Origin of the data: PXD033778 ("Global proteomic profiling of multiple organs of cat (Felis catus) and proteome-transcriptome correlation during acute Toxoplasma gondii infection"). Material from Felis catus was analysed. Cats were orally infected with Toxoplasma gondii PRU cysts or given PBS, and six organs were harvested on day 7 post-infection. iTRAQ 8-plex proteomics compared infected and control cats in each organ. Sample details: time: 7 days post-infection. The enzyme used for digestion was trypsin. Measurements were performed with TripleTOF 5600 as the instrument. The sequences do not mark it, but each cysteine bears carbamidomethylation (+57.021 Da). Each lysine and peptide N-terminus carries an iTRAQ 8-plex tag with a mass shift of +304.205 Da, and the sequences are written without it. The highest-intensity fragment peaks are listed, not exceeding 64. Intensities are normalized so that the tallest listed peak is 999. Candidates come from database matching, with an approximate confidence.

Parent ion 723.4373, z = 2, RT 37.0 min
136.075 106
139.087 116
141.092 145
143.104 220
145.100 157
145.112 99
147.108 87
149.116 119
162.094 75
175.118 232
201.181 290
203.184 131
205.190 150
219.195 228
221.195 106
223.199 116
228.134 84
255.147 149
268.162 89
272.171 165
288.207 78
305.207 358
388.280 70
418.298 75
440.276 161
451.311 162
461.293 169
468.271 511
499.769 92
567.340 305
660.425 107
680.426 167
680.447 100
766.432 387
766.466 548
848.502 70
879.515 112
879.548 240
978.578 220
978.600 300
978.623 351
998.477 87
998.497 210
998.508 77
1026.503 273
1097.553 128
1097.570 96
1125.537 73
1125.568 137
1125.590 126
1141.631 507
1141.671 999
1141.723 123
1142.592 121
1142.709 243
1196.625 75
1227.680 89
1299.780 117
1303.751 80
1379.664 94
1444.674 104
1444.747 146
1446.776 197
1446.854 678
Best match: YVLPAVLNPR [secure]
Modified residues: only the fixed ones | Share of listed intensity explained: 25% | Backbone bonds with an ion: 6 of 9 | Species: Felis catus | Stretches of unproven order: P4-A5, V6-N8
Matched peaks: 766.466 [y7], 468.271 [b1], 567.340 [b2], 978.600 [y9], 879.548 [y8], 175.118 [y1], 680.426 [b3], 272.171 [y2], 440.276 [y8++], 255.147 [y2-NH3], 136.075 [immonium Y], 268.162 [internal PAV], 848.502 [b5]